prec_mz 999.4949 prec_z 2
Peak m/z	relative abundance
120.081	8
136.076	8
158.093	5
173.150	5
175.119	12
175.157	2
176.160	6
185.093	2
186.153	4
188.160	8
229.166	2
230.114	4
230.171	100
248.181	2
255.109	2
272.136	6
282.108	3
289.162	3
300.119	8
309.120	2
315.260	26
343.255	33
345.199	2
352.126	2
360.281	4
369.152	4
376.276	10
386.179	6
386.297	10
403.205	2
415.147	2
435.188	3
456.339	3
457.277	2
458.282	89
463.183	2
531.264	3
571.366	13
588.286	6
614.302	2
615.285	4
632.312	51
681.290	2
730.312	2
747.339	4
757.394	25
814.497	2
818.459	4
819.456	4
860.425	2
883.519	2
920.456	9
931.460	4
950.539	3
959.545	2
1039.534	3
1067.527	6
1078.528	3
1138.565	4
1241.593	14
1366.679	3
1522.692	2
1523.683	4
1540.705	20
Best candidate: [+229.1629]-LDPSDYFALDTQNNR
Assignment confidence: very strong, 99%
Elemental formula: C84[13C]4H133N22[15N]O30
Theoretical neutral mass: 1996.9693 Da
Error: +3.0 ppm
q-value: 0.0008
From protein: Protocadherin alpha 12 (Pcdha12, Q91Y18)
Observed mass: 1996.975 Da
Peak labels: 120.081 immonium F; 136.076 immonium Y; 158.093 y1-NH3; 175.119 y1; 185.093 int. PS; 230.114 int. TQ; 230.171 tag ion; 272.136 y2-NH3; 282.108 int. DPS-H2O; 289.162 y2; 300.119 int. DPS; 315.260 a1; 343.255 b1; 386.179 y3-NH3; 403.205 y3; 415.147 int. DPSD; 458.282 b2; 463.183 int. PSDY; 531.264 y4; 614.302 y5-H2O; 615.285 y5-NH3; 632.312 y5; 681.290 int. PSDYFA; 730.312 y6-NH3; 747.339 y6; 757.394 b5; 860.425 y7; 920.456 b6; 931.460 y8; 1039.534 a7; 1067.527 b7; 1078.528 y9; 1138.565 b8; 1241.593 y10; 1366.679 b10; 1522.692 y13-H2O; 1523.683 y13-NH3; 1540.705 y13

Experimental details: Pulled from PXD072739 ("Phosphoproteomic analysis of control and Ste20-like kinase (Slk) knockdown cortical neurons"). Species: Mus musculus. The study asks which phosphorylation sites in mouse cortical neurons depend on the kinase SLK. Cultured neurons were transduced with control or shRNA against Slk lentivirus (5 replicates each), TMT10plex-labelled, combined, phospho-enriched and fractionated, so each run holds all conditions mixed. Digested with trypsin. Instrument = Q Exactive; fragmentation = HCD.